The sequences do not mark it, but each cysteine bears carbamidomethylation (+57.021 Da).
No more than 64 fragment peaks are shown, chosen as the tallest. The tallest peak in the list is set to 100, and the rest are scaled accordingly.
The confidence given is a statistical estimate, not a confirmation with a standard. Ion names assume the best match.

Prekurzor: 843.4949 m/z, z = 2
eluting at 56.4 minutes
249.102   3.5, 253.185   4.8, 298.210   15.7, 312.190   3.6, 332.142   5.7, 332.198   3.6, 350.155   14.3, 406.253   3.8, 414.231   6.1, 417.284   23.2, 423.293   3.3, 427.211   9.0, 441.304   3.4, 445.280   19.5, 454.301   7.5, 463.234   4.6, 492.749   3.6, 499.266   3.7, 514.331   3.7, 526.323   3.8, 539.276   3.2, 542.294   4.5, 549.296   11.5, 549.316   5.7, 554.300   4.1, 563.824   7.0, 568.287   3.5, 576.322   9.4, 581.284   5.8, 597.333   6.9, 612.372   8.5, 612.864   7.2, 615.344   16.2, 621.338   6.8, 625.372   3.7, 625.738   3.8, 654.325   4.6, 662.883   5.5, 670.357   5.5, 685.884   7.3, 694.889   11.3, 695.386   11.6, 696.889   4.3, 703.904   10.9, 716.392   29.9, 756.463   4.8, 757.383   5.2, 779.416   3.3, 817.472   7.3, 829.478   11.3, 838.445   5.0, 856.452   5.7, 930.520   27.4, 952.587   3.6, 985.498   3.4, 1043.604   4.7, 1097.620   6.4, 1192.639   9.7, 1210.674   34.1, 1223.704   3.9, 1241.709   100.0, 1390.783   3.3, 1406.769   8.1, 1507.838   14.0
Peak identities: y7 = 615.344, y8 = 716.392, y9 = 829.478, y10 = 930.520, y11 = 1043.604, y13 = 1241.709, y14^2+ = 694.889, b3 = 298.210, b4 = 445.280, b7 = 756.463, y7-H2O = 597.333, y12-H2O^2+ = 563.824, y13-H2O = 1223.704, y14-H2O^2+ = 685.884, b6-H2O = 625.372, b9-H2O = 952.587, a4 = 417.284, PTL internal = 312.190, ALF internal = 332.198, PTLTL internal = 526.323, y14^2+ M+1 = 695.386
Sequence: LALFPTLTLTPGGGISK
Estimated probability: 90%
Next best: none found
Precursor mass error: -0.7 ppm
Backbone bonds with an ion: 7 of 16
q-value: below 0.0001
Protein: Outer membrane protein oprM (CCNA_03299, A0A0H3CB93)
Position in protein: 329-345
Neutral mass: 1684.975 Da
Order taken from the database: L1-L3, P5-T6, P11-K17

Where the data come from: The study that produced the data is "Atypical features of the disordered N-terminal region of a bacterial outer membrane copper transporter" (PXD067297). The biological source of the sample is Caulobacter vibrioides NA1000. Conditions of this sample: strain: NA1000; medium: PYE. Digest: trypsin. The peptides were measured on timsTOF Pro.